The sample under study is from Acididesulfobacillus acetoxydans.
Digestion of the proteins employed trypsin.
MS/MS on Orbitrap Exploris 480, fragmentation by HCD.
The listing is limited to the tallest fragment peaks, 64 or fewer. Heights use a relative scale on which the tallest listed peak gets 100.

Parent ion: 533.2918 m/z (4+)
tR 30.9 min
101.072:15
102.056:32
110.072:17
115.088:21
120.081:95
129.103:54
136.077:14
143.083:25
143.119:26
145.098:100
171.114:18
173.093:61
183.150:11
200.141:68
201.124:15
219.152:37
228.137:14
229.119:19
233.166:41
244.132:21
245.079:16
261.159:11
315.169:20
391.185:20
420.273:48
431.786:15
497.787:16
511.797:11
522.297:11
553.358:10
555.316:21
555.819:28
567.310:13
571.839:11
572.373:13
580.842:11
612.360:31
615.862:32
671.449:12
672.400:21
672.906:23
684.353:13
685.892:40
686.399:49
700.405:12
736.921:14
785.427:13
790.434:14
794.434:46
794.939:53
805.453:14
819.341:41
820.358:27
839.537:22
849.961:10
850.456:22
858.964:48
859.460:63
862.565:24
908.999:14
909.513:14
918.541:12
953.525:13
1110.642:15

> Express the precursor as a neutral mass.
Result 2129.138 Da; calc: (m/z − 1.00728) × 4.

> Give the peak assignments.
145.098 -> a2 | 859.460 -> y15++ M+1 | 173.093 -> b2 | 794.939 -> y14++ M+1 | 858.964 -> y15++ | 794.434 -> y14++ | 615.862 -> y11++ | 102.056 -> immonium E | 672.906 -> y12++ M+1 | 850.456 -> y15-NH3++ | 244.132 -> b3 | 672.400 -> y12++ | 315.169 -> b4 | 391.185 -> y3 | 245.079 -> y2-H2O | 101.072 -> immonium Q | 790.434 -> y7 | 736.921 -> y13++ | 785.427 -> y14-H2O++ | 918.541 -> y8 | 571.839 -> y10-NH3++ | 849.961 -> y15-H2O++

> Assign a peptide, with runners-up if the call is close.
TAAAVEDELAQLKASLKKDE
Est. probability: 0.99
Could also be: none found

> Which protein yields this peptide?
PspA/IM30 family (DEACI_2451, A0A8S0WGD1), residues 220 to 239.